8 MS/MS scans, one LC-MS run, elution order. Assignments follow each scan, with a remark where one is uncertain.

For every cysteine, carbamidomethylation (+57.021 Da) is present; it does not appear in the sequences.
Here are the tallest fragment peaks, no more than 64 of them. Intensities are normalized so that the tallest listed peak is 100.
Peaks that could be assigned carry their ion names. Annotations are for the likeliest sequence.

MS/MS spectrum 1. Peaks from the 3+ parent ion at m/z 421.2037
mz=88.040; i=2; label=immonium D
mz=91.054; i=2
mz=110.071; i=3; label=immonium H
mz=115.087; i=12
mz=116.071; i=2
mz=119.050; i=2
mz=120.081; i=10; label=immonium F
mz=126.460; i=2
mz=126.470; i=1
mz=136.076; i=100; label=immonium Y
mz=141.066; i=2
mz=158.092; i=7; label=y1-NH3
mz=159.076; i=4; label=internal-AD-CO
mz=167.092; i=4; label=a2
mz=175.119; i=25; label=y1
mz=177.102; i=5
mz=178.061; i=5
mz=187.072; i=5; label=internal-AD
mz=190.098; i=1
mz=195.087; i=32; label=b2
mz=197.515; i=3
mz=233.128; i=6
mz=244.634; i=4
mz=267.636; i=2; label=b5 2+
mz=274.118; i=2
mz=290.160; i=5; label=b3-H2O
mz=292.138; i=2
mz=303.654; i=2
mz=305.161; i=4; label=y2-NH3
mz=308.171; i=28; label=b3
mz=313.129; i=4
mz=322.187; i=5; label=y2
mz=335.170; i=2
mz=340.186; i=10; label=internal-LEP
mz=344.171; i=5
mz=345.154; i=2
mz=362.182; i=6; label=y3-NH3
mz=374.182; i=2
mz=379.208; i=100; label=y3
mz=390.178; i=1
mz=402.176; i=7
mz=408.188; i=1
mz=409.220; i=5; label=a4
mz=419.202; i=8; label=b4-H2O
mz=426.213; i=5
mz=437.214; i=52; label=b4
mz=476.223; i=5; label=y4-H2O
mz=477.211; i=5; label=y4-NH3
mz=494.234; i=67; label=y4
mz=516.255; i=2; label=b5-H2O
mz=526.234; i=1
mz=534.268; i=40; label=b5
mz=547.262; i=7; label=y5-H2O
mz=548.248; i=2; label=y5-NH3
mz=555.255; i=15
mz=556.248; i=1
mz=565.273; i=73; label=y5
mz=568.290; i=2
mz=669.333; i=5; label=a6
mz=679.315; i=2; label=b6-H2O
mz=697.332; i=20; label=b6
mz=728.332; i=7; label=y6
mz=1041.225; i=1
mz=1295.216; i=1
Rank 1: GHLEPYADGFR
Estimated probability: 99%
Share of listed intensity explained: 86%
Measured neutral mass: 1260.589 Da
Stretches of unproven order: G1-H2

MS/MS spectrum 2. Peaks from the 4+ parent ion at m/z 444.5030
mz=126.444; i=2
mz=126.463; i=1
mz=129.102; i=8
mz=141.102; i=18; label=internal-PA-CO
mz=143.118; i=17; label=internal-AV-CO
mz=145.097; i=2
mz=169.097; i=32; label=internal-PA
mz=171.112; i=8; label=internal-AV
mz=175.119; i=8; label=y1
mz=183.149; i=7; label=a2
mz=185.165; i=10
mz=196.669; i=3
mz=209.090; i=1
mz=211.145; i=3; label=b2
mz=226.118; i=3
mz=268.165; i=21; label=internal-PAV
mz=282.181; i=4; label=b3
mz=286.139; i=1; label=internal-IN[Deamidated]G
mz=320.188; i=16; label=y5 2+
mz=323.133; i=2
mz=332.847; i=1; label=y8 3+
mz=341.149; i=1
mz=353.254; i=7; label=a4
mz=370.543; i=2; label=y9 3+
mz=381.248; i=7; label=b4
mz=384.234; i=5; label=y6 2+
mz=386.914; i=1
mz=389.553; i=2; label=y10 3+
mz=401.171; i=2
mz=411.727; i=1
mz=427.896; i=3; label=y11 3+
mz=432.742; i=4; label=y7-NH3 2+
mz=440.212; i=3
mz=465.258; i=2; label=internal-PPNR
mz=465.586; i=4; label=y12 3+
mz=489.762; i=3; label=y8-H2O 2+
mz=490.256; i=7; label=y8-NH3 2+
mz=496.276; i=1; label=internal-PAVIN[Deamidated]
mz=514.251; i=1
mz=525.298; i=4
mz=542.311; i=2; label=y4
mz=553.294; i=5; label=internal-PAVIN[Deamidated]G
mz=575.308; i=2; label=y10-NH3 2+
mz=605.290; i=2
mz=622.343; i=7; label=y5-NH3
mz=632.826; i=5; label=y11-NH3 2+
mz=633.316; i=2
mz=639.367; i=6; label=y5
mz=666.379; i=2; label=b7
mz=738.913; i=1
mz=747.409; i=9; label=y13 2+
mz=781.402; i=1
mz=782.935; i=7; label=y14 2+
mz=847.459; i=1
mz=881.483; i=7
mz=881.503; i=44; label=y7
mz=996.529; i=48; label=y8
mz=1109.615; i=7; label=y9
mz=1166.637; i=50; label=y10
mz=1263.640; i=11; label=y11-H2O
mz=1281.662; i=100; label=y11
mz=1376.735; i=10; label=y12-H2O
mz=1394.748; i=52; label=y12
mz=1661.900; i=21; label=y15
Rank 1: IPAVIN[Deamidated]GLDNKPPNRR
Estimated probability: 99%
Share of listed intensity explained: 91%
Measured neutral mass: 1773.983 Da
Stretches of unproven order: P13-R15

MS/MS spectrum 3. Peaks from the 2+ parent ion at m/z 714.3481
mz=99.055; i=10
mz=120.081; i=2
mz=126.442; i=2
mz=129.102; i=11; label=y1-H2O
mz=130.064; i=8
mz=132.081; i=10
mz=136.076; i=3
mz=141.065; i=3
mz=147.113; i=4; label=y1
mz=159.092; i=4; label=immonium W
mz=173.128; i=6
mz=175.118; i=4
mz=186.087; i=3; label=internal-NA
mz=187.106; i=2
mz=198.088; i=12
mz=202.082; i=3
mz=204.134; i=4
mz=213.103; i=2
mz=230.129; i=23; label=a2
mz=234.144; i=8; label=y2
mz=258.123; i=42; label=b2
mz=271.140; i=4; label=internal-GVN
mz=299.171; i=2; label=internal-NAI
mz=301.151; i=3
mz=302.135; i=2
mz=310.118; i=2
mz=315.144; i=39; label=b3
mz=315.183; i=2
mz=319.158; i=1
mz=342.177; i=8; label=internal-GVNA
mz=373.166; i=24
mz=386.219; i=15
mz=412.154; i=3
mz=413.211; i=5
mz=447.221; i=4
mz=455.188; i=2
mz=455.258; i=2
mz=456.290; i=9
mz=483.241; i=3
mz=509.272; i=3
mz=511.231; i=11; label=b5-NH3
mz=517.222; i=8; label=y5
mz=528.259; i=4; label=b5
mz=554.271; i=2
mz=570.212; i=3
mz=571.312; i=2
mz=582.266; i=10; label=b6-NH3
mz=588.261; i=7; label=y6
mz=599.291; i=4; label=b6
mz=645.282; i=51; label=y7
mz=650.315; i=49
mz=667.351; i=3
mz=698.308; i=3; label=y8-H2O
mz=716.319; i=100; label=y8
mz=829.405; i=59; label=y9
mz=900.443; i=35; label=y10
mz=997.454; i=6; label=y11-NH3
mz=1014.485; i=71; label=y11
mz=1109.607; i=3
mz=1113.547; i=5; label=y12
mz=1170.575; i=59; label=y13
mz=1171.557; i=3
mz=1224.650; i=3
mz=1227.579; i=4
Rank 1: AWGVNAIAGAD[Dehydrated]GESK
Estimated probability: 80%
Lower-ranked matches: AWGVNAIAGADGE[Dehydrated]SK, 10%; something unlisted, 10%
These differ only in where the modification sits.
Measured neutral mass: 1426.682 Da

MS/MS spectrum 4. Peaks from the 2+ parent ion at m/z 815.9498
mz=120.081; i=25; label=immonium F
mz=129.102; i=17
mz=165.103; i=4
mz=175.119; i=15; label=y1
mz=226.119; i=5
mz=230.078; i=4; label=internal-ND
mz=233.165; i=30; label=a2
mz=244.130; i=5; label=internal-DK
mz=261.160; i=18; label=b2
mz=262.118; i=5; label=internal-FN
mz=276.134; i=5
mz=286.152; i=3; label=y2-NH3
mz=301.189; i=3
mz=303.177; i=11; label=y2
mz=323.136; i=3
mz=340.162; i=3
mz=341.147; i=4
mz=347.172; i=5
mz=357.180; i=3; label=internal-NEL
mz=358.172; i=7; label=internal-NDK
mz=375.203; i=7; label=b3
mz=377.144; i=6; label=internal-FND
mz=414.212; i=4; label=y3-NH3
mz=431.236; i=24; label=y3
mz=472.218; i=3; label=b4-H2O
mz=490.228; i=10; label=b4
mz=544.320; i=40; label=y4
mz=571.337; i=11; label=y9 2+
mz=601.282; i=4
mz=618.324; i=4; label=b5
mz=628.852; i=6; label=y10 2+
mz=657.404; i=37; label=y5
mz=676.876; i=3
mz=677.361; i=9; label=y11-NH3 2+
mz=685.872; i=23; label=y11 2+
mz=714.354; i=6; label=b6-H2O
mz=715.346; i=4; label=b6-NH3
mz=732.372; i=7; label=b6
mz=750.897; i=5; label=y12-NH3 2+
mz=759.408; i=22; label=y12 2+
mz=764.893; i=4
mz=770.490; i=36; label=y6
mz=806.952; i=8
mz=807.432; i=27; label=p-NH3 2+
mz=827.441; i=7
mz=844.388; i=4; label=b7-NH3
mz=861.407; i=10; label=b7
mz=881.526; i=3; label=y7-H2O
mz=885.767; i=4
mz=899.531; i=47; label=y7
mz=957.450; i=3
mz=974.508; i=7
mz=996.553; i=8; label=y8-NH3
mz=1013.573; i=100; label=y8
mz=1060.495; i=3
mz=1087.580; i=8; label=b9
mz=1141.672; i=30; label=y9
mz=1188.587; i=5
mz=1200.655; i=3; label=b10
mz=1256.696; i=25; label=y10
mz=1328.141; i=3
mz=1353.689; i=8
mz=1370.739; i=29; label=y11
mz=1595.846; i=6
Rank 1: LFNDKNELLLQQR
Estimated probability: 99%
Share of listed intensity explained: 86%
Measured neutral mass: 1629.885 Da
Stretches of unproven order: none

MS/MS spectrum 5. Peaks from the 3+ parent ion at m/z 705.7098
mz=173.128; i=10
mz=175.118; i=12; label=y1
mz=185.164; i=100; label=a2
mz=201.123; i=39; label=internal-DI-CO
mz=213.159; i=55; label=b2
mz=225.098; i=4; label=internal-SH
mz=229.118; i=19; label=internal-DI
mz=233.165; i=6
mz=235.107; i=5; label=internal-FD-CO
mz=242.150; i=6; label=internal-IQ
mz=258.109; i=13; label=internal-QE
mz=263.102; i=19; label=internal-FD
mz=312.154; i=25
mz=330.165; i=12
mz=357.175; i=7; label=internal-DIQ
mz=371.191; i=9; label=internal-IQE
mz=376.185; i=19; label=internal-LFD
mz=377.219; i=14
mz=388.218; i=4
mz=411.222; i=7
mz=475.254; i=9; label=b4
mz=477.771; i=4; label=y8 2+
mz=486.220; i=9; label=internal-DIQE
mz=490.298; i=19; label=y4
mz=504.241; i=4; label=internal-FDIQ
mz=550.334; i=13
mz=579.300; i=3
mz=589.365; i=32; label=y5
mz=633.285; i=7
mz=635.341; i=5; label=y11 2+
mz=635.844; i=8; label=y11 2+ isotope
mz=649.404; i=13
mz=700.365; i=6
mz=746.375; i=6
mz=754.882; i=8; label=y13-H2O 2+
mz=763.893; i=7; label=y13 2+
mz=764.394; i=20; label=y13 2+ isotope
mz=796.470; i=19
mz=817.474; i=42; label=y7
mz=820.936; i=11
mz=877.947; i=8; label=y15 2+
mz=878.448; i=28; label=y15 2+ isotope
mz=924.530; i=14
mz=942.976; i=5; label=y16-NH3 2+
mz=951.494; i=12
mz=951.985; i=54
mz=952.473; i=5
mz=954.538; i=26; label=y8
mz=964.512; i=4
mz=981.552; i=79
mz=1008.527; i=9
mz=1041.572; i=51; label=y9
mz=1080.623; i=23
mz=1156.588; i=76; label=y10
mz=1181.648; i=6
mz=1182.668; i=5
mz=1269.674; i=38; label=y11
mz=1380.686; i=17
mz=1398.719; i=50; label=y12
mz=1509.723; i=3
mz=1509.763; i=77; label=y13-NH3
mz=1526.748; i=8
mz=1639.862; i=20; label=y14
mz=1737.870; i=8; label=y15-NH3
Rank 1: VLFDIQEIDSHIDVLTTR picked at isotope +1
Estimated probability: 99%
Share of listed intensity explained: 68%
Measured neutral mass: 2114.108 Da (M+1 peak)
Stretches of unproven order: V1-L2, I12-D13, L15-T17

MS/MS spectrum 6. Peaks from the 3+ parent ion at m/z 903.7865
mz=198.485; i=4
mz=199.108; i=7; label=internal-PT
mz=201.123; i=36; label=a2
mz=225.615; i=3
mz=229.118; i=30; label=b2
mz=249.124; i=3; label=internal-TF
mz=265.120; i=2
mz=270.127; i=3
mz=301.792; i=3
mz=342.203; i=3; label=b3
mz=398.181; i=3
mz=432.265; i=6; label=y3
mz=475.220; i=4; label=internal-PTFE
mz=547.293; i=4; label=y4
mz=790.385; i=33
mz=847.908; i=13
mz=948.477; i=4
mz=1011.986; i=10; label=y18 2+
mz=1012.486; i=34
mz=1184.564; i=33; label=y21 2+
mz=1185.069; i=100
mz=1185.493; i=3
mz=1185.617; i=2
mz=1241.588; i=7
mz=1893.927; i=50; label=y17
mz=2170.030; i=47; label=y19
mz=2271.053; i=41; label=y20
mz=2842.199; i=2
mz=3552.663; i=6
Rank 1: DLLPTFESLM[Dioxidation]ALTNLAAVDDDTRR
Estimated probability: 35%
Lower-ranked matches: something unlisted, 65%
Measured neutral mass: 2708.338 Da

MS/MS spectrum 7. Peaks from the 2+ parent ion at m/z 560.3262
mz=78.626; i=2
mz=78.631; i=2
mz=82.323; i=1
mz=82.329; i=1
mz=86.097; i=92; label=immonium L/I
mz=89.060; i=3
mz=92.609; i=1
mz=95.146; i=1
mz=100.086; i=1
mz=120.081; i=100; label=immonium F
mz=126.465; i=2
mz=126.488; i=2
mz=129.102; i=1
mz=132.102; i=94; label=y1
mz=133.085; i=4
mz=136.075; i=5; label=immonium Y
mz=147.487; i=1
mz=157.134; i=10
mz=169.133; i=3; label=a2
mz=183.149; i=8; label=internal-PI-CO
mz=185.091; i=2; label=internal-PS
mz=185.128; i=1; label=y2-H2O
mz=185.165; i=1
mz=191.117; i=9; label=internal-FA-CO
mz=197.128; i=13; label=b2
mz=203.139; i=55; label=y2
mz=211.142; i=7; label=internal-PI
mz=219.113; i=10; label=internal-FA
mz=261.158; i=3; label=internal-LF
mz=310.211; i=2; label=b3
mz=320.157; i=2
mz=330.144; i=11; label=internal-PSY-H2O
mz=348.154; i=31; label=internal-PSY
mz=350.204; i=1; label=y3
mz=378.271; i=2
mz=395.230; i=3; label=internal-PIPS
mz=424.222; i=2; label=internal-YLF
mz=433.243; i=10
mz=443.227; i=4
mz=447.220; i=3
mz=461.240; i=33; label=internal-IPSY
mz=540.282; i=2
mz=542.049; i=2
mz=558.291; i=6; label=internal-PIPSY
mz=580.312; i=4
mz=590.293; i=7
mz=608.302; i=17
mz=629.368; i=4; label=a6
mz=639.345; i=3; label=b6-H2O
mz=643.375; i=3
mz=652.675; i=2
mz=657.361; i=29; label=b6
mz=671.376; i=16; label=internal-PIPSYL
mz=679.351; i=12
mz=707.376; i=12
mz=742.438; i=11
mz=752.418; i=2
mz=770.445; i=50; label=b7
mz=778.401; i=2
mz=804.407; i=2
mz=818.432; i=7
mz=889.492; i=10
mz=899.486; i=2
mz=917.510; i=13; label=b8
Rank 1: VPIPSYLFAL
Estimated probability: 99%
Share of listed intensity explained: 80%
Measured neutral mass: 1118.638 Da
Stretches of unproven order: V1-P2, P4-Y6

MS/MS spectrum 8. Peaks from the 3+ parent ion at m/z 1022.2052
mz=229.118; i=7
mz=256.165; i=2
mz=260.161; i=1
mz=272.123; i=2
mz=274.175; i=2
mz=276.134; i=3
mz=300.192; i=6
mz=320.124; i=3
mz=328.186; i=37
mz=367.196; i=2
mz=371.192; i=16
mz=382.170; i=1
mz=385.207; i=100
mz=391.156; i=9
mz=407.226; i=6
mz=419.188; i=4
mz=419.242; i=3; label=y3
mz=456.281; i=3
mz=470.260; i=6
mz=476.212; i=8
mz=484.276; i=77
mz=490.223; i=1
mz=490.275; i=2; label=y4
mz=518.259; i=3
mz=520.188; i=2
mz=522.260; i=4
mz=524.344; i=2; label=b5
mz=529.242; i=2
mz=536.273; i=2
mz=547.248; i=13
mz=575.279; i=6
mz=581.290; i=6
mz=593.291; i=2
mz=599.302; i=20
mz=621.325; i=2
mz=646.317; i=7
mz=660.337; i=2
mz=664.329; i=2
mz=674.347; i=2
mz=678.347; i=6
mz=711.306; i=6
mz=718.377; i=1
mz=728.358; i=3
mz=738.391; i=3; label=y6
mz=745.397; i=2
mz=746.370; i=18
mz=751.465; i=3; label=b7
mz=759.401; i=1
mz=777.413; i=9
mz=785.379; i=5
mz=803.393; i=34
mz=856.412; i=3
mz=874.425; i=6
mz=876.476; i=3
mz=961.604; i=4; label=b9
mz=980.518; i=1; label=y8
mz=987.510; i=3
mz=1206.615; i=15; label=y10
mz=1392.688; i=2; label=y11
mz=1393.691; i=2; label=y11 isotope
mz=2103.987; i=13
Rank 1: LPITVINPIPPNWTDWPEEITFAPFR picked at isotope +1
Estimated probability: 85%
Lower-ranked matches: LPITVINPIPPN[Deamidated]WTDWPEEITFAPFR, 5%
The 1 Da shift has two readings: isotope or deamidation.
Share of listed intensity explained: 7%
Measured neutral mass: 3063.594 Da (M+1 peak)
Stretches of unproven order: L1-V5, I6-N7, P8-I9, P10-D15, P17-E18, E19-I20, T21-F22, P24-R26

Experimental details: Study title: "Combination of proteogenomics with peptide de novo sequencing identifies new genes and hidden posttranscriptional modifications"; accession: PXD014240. Sample source (organism): Sordaria macrospora. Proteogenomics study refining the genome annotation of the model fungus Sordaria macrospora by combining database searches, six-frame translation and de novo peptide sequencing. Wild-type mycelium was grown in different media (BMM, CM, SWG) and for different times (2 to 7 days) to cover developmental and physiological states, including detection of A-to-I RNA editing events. Recorded for this sample: strain: R19027 (wild type); genotype: wild type; genome: PRJNA391581; material: mycelium; time: 7 days; medium: BMM liquid medium; method: trypsin digestion, pH 8. The digesting enzyme was trypsin.